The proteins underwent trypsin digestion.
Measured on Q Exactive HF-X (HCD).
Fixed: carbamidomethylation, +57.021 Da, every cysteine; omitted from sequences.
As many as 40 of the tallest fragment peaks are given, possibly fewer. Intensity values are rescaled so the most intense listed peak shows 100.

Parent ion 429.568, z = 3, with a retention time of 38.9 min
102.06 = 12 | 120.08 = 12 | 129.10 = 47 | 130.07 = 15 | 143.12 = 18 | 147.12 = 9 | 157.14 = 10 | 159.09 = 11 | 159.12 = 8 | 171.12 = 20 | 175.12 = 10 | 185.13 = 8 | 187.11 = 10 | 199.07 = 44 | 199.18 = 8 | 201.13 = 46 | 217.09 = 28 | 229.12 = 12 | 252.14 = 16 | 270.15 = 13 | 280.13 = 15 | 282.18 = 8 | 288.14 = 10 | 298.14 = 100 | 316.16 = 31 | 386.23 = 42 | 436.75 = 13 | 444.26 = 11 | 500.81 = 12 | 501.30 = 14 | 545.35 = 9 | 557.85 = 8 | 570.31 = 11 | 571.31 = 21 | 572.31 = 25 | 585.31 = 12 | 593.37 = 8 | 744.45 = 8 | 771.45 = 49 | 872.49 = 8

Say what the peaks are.
175.12	y1 +R
545.35	y4 +KIE
771.45	y6 +PE
386.23	y6²⁺
872.49	y7 +T
436.75	y7²⁺
229.12	b2 +VE
585.31	y9-H2O²⁺
201.13	a2
102.06	immonium E
159.09	immonium W

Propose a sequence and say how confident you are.
VEWTPEKIER (99%)

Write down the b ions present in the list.
b2.